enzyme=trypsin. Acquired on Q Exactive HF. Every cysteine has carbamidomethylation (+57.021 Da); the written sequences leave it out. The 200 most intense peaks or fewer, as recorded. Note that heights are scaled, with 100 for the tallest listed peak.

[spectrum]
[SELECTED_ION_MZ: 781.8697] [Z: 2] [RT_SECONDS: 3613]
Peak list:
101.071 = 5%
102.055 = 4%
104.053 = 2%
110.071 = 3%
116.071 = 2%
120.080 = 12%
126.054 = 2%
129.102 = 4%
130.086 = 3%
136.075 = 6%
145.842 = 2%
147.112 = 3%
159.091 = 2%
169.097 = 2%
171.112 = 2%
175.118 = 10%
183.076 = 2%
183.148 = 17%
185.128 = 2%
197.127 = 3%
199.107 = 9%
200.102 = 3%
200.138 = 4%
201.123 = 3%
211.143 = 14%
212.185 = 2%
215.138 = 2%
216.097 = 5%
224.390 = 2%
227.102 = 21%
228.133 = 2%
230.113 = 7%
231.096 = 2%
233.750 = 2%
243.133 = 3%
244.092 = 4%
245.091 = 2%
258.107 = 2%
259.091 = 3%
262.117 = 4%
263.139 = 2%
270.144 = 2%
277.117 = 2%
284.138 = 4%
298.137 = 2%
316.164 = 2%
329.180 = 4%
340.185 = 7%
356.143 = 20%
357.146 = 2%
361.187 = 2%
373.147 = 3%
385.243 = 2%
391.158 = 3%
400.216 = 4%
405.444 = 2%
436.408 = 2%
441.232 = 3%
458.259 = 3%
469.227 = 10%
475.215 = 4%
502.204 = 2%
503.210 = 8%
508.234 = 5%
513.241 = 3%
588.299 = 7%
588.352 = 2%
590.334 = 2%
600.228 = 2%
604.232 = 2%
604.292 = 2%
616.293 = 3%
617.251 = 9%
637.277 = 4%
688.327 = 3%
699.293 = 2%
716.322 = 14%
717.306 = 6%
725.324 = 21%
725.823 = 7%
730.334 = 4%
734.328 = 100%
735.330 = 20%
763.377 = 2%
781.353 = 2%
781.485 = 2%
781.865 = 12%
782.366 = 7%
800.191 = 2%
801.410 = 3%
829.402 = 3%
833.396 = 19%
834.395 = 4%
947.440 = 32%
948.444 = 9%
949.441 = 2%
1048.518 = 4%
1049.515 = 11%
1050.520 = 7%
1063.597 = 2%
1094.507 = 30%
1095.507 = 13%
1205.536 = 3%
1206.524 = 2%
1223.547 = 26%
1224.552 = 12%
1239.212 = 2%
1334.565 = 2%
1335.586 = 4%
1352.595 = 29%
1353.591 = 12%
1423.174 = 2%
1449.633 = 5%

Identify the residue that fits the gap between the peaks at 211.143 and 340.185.
The residue matching the gap of 129.042 is glutamate (E), residue mass 129.043.

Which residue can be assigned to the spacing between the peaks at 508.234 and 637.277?
The separation is 129.043, consistent with glutamate (E) at residue mass 129.043.

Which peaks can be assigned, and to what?
y6: 734.328
y8: 947.440
y9: 1094.507
y11: 1352.595
y10: 1223.547
int PE: 227.102
y12++: 725.324
int PEE: 356.143
y6 13C: 735.330
y7: 833.396
a2: 183.148
b2: 211.143
y6-H2O: 716.322
y9 13C: 1095.507
prec++: 781.865
y10 13C: 1224.552
y11 13C: 1353.591
imm F: 120.080
b4: 469.227
y1: 175.118
y8 13C: 948.444
int PE-CO: 199.107
int PEEFN: 617.251
int PEEF: 503.210
y12++ 13C: 725.823
a5: 588.299
prec++ 13C: 782.366
b3: 340.185
y6-NH3: 717.306
y4: 508.234
y12: 1449.633
int FN: 262.117
y7 13C: 834.395
b6: 730.334
y5: 637.277
imm E: 102.055
b5: 616.293
y10-H2O: 1205.536
a4: 441.232
int EE: 259.091
b7: 829.402
int VP: 197.127
a7: 801.410
int EFN-H2O: 373.147
int EFN: 391.158
int FNV: 361.187
imm M: 104.053
int EF: 277.117
int EE-CO: 231.096
y8 13C2: 949.441
int PEE 13C: 357.146
y10-NH3: 1206.524

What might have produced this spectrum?
LPEEFNVPEMMAR
Conf.: confident

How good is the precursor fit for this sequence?
With a calculated m/z of 781.8707, the error comes to -1.3 ppm.

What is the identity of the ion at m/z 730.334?
Identity of m/z 730.334: b6 - the first 6 residues (LPEEFN), charge 1+.